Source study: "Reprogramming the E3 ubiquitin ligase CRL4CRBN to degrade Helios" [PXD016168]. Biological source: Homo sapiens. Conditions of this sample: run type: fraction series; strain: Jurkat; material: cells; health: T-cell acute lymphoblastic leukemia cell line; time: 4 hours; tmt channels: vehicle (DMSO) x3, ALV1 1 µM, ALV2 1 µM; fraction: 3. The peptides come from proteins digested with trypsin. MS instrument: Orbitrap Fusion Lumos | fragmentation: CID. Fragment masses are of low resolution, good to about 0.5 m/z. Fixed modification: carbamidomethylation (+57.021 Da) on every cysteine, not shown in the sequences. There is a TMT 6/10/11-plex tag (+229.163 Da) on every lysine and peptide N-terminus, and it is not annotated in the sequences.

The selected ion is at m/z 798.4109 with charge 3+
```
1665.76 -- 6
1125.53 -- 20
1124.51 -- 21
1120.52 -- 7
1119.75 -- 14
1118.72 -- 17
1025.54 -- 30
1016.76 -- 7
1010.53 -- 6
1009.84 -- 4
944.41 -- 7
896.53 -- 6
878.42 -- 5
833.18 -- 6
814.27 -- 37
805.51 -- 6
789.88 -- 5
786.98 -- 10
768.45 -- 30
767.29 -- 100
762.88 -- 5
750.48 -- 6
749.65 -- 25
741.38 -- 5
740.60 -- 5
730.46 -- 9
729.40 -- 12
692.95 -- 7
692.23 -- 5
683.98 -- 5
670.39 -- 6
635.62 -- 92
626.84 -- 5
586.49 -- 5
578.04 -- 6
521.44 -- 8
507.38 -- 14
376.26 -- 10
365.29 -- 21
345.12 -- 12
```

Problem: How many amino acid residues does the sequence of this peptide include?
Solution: 16 residues in total.

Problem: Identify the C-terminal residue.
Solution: K, lysine.

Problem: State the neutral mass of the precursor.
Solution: Applying (m/z − 1.00728) × 3 yields 2392.211 Da.

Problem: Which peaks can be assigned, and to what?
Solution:
345.12 → b1
365.29 → b4^2+
376.26 → y1
507.38 → y2
521.44 → b7^2+
578.04 → b8^2+
586.49 → a3
635.62 → b9^2+
670.39 → y3
692.23 → b10^2+
729.40 → b4
749.65 → b11^2+
767.29 → y4
768.45 → y4 M+1
814.27 → b12^2+
833.18 → y12^2+
878.42 → y5-18
944.41 → b14^2+
1010.53 → y6
1124.51 → y7

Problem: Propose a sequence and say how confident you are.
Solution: DLRDPSQIDNNEPYMK 0.99

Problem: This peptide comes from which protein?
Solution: Eukaryotic translation initiation factor 3 subunit I (EIF3I, Q13347), residues 126 to 141.

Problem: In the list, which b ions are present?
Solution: b1, b4, b7, b8, b9, b10, b11, b12 and b14.

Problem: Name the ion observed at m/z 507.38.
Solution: m/z 507.38 corresponds to y2, i.e. the last 2 residues (MK), charge 1+.

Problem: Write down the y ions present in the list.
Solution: y1, y2, y3, y4, y6, y7 and y12.